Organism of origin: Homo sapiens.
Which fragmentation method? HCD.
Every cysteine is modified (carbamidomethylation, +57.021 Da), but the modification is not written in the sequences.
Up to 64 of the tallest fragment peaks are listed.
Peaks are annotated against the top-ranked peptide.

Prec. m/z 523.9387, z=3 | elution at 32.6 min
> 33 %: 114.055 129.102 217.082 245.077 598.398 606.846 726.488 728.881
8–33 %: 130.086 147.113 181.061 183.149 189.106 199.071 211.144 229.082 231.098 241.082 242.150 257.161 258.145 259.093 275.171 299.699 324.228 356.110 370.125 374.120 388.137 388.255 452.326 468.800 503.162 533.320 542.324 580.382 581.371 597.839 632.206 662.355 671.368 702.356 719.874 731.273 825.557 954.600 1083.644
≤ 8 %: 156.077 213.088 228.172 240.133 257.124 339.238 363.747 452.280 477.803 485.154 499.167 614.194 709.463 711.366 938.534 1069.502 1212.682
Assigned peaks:
m/z 114.06: b1
m/z 129.10: y1-H2O
m/z 130.09: y1-NH3
m/z 147.11: y1
m/z 183.15: int(PI-CO)
m/z 211.14: int(PI)
m/z 217.08: int(DE-CO)
m/z 228.17: int(VK)
m/z 229.08: b2
m/z 231.10: int(EE-CO)
m/z 241.08: int(EE-H2O)
m/z 242.15: int(LQ)
m/z 245.08: int(DE)
m/z 257.16: y2-H2O
m/z 258.15: y2-NH3
m/z 259.09: int(EE)
m/z 275.17: y2
m/z 299.70: y5++
m/z 324.23: int(PIL)
m/z 339.24: int(KPI)
m/z 356.11: int(DEE-H2O)
m/z 363.75: y6++
m/z 370.13: int(EEE-H2O)
m/z 374.12: int(DEE)
m/z 388.14: int(EEE)
m/z 388.26: y3
m/z 452.33: int(KPIL)
m/z 468.80: y8-H2O++
m/z 477.80: y8++
m/z 503.16: int(DEEE)
m/z 533.32: y9-H2O++
m/z 542.32: y9++
m/z 581.37: y5-NH3
m/z 597.84: y10-H2O++
m/z 598.40: y5
m/z 606.85: y10++
m/z 662.36: y11-H2O++
m/z 671.37: y11++
m/z 709.46: y6-NH3
m/z 719.87: y12-H2O++
m/z 726.49: y6
m/z 728.88: y12++
m/z 825.56: y7
m/z 954.60: y8
m/z 1083.64: y9
m/z 1212.68: y10
Ranked matches:
- (+42.01)-ADEEEEVKPILQK (confidence 0.99)
Formula: C68H112N16O26
Calculated monoisotopic mass: 1568.7934 Da
Mass error: +0.6 ppm
Intensity explained: 87%
Backbone bonds with an ion: 11 of 12
Protein: Tetratricopeptide repeat protein 5 (TTC5, Q8N0Z6)
Species: Homo sapiens
Observed mass: 1568.794 Da